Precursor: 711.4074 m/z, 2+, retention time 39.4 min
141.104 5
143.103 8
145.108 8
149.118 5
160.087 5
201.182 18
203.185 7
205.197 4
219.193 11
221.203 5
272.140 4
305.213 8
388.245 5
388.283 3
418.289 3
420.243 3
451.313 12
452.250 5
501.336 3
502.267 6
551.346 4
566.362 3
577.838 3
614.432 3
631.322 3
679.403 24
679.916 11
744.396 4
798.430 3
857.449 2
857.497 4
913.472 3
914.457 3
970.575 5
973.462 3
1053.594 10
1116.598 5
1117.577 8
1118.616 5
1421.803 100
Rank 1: (itraq8)-M(ox)ILLEVNNR
Posterior probability: 0.90
Modified residues: an iTRAQ 8-plex tag on the N-terminus and oxidation on M1
Elemental formula: C54[13C]7H108N17[15N]O18S
Calculated mass: 1420.8015 Da
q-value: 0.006
Assigned peaks: 272.14 -> y2-NH3, 305.21 -> cleaved tag, 420.24 -> y7-H2O^2, 452.25 -> b1, 501.34 -> b2-CH4SO, 502.27 -> y4, 631.32 -> y5, 744.40 -> y6, 857.50 -> y7, 970.58 -> y8

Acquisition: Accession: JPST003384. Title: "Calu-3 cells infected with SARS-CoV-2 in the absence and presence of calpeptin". Derived from Homo sapiens. Sample conditions: strain: Calu-3; material: cells. For digestion, trypsin was used. The instrument was TripleTOF 5600.